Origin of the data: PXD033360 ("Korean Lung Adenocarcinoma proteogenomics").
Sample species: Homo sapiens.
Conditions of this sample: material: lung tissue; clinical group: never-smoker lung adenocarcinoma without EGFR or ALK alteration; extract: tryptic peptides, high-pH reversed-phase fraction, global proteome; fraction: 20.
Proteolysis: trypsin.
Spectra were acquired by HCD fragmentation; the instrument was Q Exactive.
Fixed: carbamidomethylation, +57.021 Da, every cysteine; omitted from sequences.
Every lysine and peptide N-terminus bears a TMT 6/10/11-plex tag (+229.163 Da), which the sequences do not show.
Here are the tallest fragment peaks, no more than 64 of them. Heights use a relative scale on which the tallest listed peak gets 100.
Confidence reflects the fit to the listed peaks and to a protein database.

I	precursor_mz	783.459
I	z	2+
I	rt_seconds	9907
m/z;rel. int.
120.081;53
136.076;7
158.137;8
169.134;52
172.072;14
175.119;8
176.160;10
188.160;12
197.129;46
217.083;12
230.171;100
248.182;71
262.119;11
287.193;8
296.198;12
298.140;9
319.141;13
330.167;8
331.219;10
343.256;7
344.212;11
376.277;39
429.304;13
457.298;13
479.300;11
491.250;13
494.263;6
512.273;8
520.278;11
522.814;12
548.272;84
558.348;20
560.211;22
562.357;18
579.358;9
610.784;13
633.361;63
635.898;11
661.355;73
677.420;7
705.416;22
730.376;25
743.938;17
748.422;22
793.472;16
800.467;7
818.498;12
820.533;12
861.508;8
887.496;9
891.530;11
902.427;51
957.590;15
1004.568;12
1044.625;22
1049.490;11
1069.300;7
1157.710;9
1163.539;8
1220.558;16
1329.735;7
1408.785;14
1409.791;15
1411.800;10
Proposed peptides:
- GGLTFIGEWK: 99%
Modified residues: only the fixed ones
Molecular formula: C69[13C]8H118N14[15N]2O18
Calculated mass: 1564.9019 Da
Bond coverage: 8 of 9
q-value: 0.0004
From protein: Mannosyl-oligosaccharide 1,2-alpha-mannosidase IB (MAN1A2, O60476)
Species: Homo sapiens
Measured neutral mass: 1564.903 Da
Identified fragments:
y1 +K	376.28
y2 +W	562.36
y4 +GE	748.42
y5 +I	861.51
b1 +G	287.19
b2 +G	344.21
b3 +L	457.30
b4 +T	558.35
b5 +F	705.42
b6 +I	818.50
b8 +GE	1004.57
a3	429.30
a5	677.42
Imm-F	120.08
whole tag	230.17